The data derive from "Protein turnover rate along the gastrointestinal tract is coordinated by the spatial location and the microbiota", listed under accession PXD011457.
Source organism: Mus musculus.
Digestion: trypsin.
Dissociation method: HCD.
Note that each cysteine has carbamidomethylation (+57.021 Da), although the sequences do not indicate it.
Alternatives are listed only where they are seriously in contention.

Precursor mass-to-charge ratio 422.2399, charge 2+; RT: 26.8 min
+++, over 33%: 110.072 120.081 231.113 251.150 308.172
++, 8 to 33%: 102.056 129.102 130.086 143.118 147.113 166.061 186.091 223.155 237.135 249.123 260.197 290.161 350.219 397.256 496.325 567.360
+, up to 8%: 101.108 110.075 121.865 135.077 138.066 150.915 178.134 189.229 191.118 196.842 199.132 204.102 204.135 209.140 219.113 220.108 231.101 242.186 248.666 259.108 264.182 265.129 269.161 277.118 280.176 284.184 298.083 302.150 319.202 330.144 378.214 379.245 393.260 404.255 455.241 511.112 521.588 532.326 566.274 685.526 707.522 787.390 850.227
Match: EFAVHLK (probable); or HLGFELK (unlikely)
The fragments do not clearly separate these candidates.
PTMs: none; Precursor error: +0.2 ppm; Backbone bonds with an ion: 5 of 6; Precursor neutral mass: 842.465 Da; Residues whose order the peaks leave open: E1-F2
Marked peaks (top candidate):
ion	m/z
immonium F	120.081
immonium H	110.072
AVH internal	308.172
HL internal	251.150
y3	397.256
a2	249.123
HL-CO internal	223.155
y1	147.113
VH internal	237.135
y2	260.197
y5	567.360
y1-H2O	129.102
y1-NH3	130.086
y4	496.325
VHL internal	350.219
a1	102.056
y3-H2O	379.245
y5++	284.184
b2-H2O	259.108
b5-H2O	566.274
b3-H2O	330.144
y2-H2O	242.186
FAVH internal	455.241
b2	277.118
FA-CO internal	191.118
FA internal	219.113
y4++	248.666
immonium K	101.108
VH-CO internal	209.140